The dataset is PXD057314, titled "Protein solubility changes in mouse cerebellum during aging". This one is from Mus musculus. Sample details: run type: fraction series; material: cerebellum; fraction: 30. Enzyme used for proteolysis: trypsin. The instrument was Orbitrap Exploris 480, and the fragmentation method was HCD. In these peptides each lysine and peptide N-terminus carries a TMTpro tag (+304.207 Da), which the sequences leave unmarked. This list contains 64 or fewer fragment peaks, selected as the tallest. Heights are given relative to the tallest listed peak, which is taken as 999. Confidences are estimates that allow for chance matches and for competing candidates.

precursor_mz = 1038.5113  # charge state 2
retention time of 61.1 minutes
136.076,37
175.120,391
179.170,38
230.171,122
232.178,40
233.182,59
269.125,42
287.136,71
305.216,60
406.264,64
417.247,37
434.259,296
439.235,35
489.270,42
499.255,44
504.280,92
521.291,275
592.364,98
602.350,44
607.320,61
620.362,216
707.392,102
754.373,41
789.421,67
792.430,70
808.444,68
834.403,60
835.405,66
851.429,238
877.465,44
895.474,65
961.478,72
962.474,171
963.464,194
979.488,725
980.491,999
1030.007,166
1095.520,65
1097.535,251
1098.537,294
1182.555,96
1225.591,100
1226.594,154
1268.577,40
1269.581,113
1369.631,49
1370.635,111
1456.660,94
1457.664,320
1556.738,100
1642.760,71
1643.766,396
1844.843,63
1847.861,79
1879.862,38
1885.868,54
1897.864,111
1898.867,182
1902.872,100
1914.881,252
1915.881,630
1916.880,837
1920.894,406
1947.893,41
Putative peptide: ESVSTSSDQPSYSLER
Probability: 0.99
Competing matches: none
Molecular formula: C80[13C]7H139N21[15N]2O35
Calculated monoisotopic mass: 2074.9979 Da
Precursor mass error: +4.9 ppm
Explained intensity: 39%
From protein: Partitioning defective 3 homolog (Pard3, Q99NH2)
Protein positions: 957-972
Taxon: Mus musculus
Residues the ladder does not order: S7-D8, S11-Y12, L14-E15
Fragment assignments: immonium Y (136.076), y1 (175.120), y2-NH3 (287.136), whole tag (305.216), a1 (406.264), y3 (417.247), b1 (434.259), y4 (504.280), b2 (521.291), a3 (592.364), b3-H2O (602.350), b3 (620.362), b4 (707.392), y6 (754.373), b5 (808.444), y7-NH3 (834.403), y7 (851.429), b6-H2O (877.465), b6 (895.474), y8-H2O (961.478), y8 (979.488), b8 (1097.535), b8 isotope (1098.537), b9 (1225.591), y11 (1268.577), y12 (1369.631), y13 (1456.660), y15 (1642.760)